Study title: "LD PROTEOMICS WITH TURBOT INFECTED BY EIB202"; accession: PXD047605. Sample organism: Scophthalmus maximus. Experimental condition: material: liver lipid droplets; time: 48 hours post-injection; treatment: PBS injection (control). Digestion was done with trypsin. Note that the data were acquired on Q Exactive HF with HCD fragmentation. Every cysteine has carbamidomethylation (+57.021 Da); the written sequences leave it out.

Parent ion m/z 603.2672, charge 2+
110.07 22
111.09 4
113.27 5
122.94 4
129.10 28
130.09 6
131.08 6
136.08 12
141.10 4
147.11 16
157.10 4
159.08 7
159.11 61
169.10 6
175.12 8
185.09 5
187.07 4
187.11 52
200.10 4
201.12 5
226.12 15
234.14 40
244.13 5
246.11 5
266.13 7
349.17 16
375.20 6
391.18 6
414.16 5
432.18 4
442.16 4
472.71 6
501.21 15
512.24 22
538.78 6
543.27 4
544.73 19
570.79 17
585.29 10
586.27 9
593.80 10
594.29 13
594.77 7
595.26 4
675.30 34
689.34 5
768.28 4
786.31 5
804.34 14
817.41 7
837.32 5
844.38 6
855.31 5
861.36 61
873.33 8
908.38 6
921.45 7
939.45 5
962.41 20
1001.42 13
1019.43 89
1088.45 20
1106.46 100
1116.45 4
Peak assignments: 129.10 is y1-H2O+ | 130.09 is y1-NH3+ | 131.08 is int GT-CO | 136.08 is immonium Y | 147.11 is y1+ | 159.08 is int GT | 159.11 is a2+ | 169.10 is b2-H2O+ | 187.07 is int GE | 187.11 is b2+ | 226.12 is b3-H2O+ | 234.14 is y2+ | 244.13 is b3+ | 246.11 is int SGT | 349.17 is y3+ | 442.16 is int YYD | 472.71 is y8-H2O++ | 501.21 is y9-H2O++ | 512.24 is y4+ | 544.73 is y10-H2O++ | 675.30 is y5+ | 804.34 is y6+ | 861.36 is y7+ | 962.41 is y8+ | 1001.42 is y9-H2O+ | 1019.43 is y9+ | 1088.45 is y10-H2O+ | 1106.46 is y10+
Possible identities:
* VSGTGEYYDSK 0.99
Modified residues: none; Molecular formula: C52H76N12O21; Error: -4.1 ppm; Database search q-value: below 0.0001; Neutral mass: 1204.520 Da; Order not shown by the fragments: none